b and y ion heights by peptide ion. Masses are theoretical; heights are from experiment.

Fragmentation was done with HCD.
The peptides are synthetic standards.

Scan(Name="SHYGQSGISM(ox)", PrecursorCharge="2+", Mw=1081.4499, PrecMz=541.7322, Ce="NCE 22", mzs=[166.053, 225.098, 253.085, 366.169, 388.162, 415.693, 423.191, 445.183, 459.209, 510.223, 573.242, 660.274, 717.295, 830.379, 858.366, 917.411], intensities=[360, 50, 1000, 30, 30, 10, 40, 10, 40, 90, 80, 60, 80, 690, 30, 230], ion=["y(1)", "b(2)", "y(2)", "y(3)", "b(3)", "b(8) 2+", "y(4)", "b(4)", "b(9) 2+", "y(5)", "b(5)", "b(6)", "b(7)", "b(8)", "y(8)", "b(9)"])

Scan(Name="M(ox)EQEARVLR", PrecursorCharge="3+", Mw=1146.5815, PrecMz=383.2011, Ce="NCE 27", mzs=[175.119, 272.190, 277.085, 288.203, 307.708, 372.230, 387.271, 405.144, 436.259, 500.780, 534.186], intensities=[130, 90, 40, 90, 1000, 450, 100, 30, 1000, 700, 10], ion=["y(1)", "y(4) 2+", "b(2)", "y(2)", "y(5) 2+", "y(6) 2+", "y(3)", "b(3)", "y(7) 2+", "y(8) 2+", "b(4)"])

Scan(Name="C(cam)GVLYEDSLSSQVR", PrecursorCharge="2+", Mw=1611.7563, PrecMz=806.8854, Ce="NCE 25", mzs=[175.119, 218.059, 274.187, 317.128, 430.212, 489.278, 576.310, 593.275, 648.825, 689.394, 698.359, 722.318, 776.426, 837.345, 891.453, 924.377, 1020.496, 1037.461, 1124.493, 1183.559, 1296.643, 1395.711], intensities=[51, 154, 38, 1000, 295, 103, 231, 167, 26, 90, 26, 90, 167, 51, 321, 26, 615, 38, 26, 808, 513, 38], ion=["y(1)", "b(2)", "y(2)", "b(3)", "b(4)", "y(4)", "y(5)", "b(5)", "y(11) 2+", "y(6)", "y(12) 2+", "b(6)", "y(7)", "b(7)", "y(8)", "b(8)", "y(9)", "b(9)", "b(10)", "y(10)", "y(11)", "y(12)"])

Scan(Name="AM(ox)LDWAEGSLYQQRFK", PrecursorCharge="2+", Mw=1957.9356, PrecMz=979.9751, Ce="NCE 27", mzs=[219.080, 332.164, 447.191, 450.282, 578.341, 633.270, 704.307, 706.399, 756.883, 814.397, 833.350, 869.463, 870.939, 982.547, 1069.579, 1126.600, 1255.643, 1326.680, 1512.759, 1627.786, 1740.870], intensities=[583, 167, 500, 167, 250, 250, 250, 333, 833, 250, 167, 417, 500, 250, 167, 1000, 667, 750, 333, 167, 83], ion=["b(2)", "b(3)", "b(4)", "y(3)", "y(4)", "b(5)", "b(6)", "y(5)", "y(12) 2+", "y(13) 2+", "b(7)", "y(6)", "y(14) 2+", "y(7)", "y(8)", "y(9)", "y(10)", "y(11)", "y(12)", "y(13)", "y(14)"])

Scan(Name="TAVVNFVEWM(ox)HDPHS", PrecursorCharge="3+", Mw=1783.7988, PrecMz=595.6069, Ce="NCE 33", mzs=[106.050, 173.092, 243.109, 272.160, 340.162, 371.229, 455.188, 463.185, 527.706, 577.240, 592.247, 650.774, 707.796, 739.283, 757.330, 806.864, 925.362, 1054.405, 1153.473, 1300.542, 1414.584], intensities=[50, 1000, 190, 410, 930, 20, 60, 40, 50, 110, 140, 130, 220, 90, 200, 100, 140, 210, 110, 40, 30], ion=["y(1)", "b(2)", "y(2)", "b(3)", "y(3)", "b(4)", "y(4)", "y(7) 2+", "y(8) 2+", "y(9) 2+", "y(5)", "y(10) 2+", "y(11) 2+", "y(6)", "y(12) 2+", "y(13) 2+", "y(7)", "y(8)", "y(9)", "y(10)", "y(11)"])

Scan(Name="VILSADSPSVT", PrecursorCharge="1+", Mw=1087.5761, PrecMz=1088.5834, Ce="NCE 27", mzs=[213.160, 219.134, 306.166, 326.244, 403.219, 413.276, 484.313, 490.251, 599.340, 605.278, 676.315, 686.372, 763.347, 783.425, 870.457, 876.431, 969.525], intensities=[240, 40, 20, 180, 1000, 160, 110, 330, 250, 40, 50, 490, 100, 50, 90, 70, 150], ion=["b(2)", "y(2)", "y(3)", "b(3)", "y(4)", "b(4)", "b(5)", "y(5)", "b(6)", "y(6)", "y(7)", "b(7)", "y(8)", "b(8)", "b(9)", "y(9)", "b(10)"])

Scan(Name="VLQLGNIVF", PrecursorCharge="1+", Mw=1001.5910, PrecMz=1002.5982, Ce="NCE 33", mzs=[213.160, 265.155, 341.218, 454.302, 511.324, 625.367, 738.451, 837.519], intensities=[230, 120, 1000, 240, 170, 500, 490, 50], ion=["b(2)", "y(2)", "b(3)", "b(4)", "b(5)", "b(6)", "b(7)", "b(8)"])

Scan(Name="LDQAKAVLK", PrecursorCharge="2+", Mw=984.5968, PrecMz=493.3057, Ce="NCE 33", mzs=[147.113, 229.118, 260.197, 357.177, 359.265, 379.250, 428.214, 430.302, 436.764, 556.309, 558.397, 627.346, 629.434, 726.414, 757.493, 839.499, 872.520], intensities=[1000, 360, 400, 280, 130, 300, 120, 350, 1000, 70, 400, 310, 810, 520, 500, 220, 630], ion=["y(1)", "b(2)", "y(2)", "b(3)", "y(3)", "y(7) 2+", "b(4)", "y(4)", "y(8) 2+", "b(5)", "y(5)", "b(6)", "y(6)", "b(7)", "y(7)", "b(8)", "y(8)"])

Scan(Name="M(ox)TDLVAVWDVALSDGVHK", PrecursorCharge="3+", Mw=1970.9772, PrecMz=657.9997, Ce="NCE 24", mzs=[147.113, 249.090, 284.172, 364.117, 413.725, 440.262, 463.259, 477.201, 520.772, 555.289, 576.270, 613.812, 642.321, 647.307, 663.346, 698.865, 746.375, 748.399, 755.405, 804.941, 826.442, 862.454, 912.978, 925.510, 1040.537, 1047.482, 1217.587, 1325.685, 1396.722], intensities=[133, 489, 133, 267, 89, 178, 200, 156, 156, 178, 267, 400, 645, 156, 200, 1000, 578, 600, 733, 244, 755, 867, 222, 156, 311, 355, 111, 111, 89], ion=["y(1)", "b(2)", "y(2)", "b(3)", "y(8) 2+", "y(4)", "y(9) 2+", "b(4)", "y(10) 2+", "y(5)", "b(5)", "y(11) 2+", "y(6)", "b(6)", "y(12) 2+", "y(13) 2+", "b(7)", "y(14) 2+", "y(7)", "y(15) 2+", "y(8)", "y(16) 2+", "y(17) 2+", "y(9)", "y(10)", "b(9)", "b(11)", "y(12)", "y(13)"])

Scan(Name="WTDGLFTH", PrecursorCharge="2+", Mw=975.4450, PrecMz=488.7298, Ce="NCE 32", mzs=[156.077, 257.124, 288.134, 404.193, 517.277, 573.267, 574.298, 689.325, 790.373], intensities=[1000, 670, 70, 430, 60, 20, 330, 410, 390], ion=["y(1)", "y(2)", "b(2)", "y(3)", "y(4)", "b(5)", "y(5)", "y(6)", "y(7)"])

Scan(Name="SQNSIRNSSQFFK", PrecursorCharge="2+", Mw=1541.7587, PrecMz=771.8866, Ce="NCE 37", mzs=[147.113, 216.098, 294.181, 330.141, 417.173, 441.250, 444.220, 686.358, 743.372, 800.401, 887.433, 974.465, 1013.516, 1102.524, 1249.592, 1327.675, 1396.660], intensities=[1000, 900, 960, 110, 130, 190, 100, 190, 80, 110, 300, 400, 90, 980, 400, 170, 100], ion=["y(1)", "b(2)", "y(2)", "b(3)", "b(4)", "y(3)", "b(8) 2+", "b(6)", "y(6)", "b(7)", "b(8)", "b(9)", "y(8)", "b(10)", "b(11)", "y(11)", "b(12)"])